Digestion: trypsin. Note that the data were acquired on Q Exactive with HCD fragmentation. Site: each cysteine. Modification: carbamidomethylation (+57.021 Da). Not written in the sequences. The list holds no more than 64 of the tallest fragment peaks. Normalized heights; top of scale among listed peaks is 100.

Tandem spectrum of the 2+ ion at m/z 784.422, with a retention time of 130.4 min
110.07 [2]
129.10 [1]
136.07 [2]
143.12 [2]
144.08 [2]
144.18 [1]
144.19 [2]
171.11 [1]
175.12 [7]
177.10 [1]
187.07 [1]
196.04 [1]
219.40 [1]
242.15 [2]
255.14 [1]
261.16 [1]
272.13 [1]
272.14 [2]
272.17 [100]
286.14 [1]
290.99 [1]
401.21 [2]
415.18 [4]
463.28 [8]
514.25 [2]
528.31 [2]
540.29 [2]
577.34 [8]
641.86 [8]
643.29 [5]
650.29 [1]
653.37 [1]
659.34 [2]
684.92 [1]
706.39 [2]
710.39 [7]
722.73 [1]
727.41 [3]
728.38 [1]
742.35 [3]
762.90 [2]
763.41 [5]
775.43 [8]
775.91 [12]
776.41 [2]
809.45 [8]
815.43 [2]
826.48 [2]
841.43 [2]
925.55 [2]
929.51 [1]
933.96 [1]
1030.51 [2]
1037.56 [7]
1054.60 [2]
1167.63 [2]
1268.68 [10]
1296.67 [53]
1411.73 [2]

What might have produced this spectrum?
VGEEVEVVGIREPR [high]

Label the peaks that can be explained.
a(2)+ = 129.10, int. GI-CO = 143.12, int. GI = 171.11, y(1)+ = 175.12, int. GE = 187.07, y(2)-NH3+ = 255.14, y(2)+ = 272.17, b(3)+ = 286.14, y(3)+ = 401.21, b(4)+ = 415.18, y(8)++ = 463.28, b(5)+ = 514.25, y(4)-NH3+ = 540.29, y(10)++ = 577.34, y(11)++ = 641.86, b(6)+ = 643.29, y(5)-NH3+ = 653.37, y(12)++ = 706.39, y(6)-NH3+ = 710.39, y(6)+ = 727.41, b(7)+ = 742.35, prec-H2O++ = 775.43, prec-NH3++ = 775.91, y(7)-NH3+ = 809.45, y(7)+ = 826.48, b(8)+ = 841.43, y(8)+ = 925.55, y(9)-NH3+ = 1037.56, y(9)+ = 1054.60, b(11)+ = 1167.63, a(12)+ = 1268.68, b(12)+ = 1296.67, y(12)+ = 1411.73